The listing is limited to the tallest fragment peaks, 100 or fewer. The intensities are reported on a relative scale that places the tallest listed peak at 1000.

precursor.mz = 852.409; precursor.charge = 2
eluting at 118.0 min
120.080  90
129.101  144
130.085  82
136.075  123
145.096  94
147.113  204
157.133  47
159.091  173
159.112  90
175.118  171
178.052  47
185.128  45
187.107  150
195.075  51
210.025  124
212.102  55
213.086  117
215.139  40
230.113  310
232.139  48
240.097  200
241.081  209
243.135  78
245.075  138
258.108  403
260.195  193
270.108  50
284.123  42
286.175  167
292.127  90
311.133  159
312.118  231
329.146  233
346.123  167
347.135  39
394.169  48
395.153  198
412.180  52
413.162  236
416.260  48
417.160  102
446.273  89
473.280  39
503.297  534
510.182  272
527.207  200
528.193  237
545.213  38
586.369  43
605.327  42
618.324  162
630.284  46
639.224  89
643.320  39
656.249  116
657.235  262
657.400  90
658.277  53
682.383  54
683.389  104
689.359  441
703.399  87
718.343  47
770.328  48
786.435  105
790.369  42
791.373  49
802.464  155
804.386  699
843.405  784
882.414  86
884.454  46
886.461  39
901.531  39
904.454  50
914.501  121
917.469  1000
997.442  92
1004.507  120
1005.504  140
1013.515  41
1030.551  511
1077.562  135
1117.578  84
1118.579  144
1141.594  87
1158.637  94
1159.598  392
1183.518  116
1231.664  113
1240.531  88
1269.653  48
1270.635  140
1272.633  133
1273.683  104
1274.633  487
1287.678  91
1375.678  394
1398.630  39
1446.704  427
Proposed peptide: QEATDEILDADGWLK
ID confidence: 0.99
Molecular formula: C74H114N18O28 | Calculated monoisotopic mass: 1702.8050 Da | Matched intensity: 68% | Cleavages seen: 13 of 14 | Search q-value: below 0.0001 | Protein: Long-chain-fatty-acid--CoA ligase (fadD1, Q9HYU4) | Position in protein: 422-436 | Species: Pseudomonas aeruginosa | Observed mass: 1702.803 Da
Peaks accounted for: 129.101 y(1)-H2O | 130.085 y(1)-NH3 | 147.113 y(1) | 159.091 immonium W | 215.139 internal EI-CO | 230.113 a(2) | 240.097 b(2)-H2O | 241.081 b(2)-NH3 | 243.135 internal EI | 245.075 internal DE | 258.108 b(2) | 260.195 y(2) | 311.133 b(3)-H2O | 312.118 b(3)-NH3 | 329.146 b(3) | 346.123 internal TDE | 412.180 b(4)-H2O | 413.162 b(4)-NH3 | 417.160 internal EATD | 446.273 y(3) | 503.297 y(4) | 527.207 b(5)-H2O | 528.193 b(5)-NH3 | 545.213 b(5) | 618.324 y(5) | 656.249 b(6)-H2O | 657.235 b(6)-NH3 | 689.359 y(6) | 770.328 b(7)-NH3 | 804.386 y(7) | 843.405 p-H2O(2+) | 882.414 b(8)-H2O | 917.469 y(8) | 997.442 b(9)-H2O | 1013.515 y(9)-NH3 | 1030.551 y(9) | 1141.594 y(10)-H2O | 1159.598 y(10) | 1183.518 b(11)-H2O | 1240.531 b(12)-H2O | 1274.633 y(11) | 1375.678 y(12) | 1446.704 y(13)

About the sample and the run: Sample: Pseudomonas aeruginosa PAO1. The sample: strain: PAO1; material: cell lysate; medium: iron-starvation medium. Proteins were cut into peptides with trypsin. Tandem mass spectra were obtained on Q Exactive.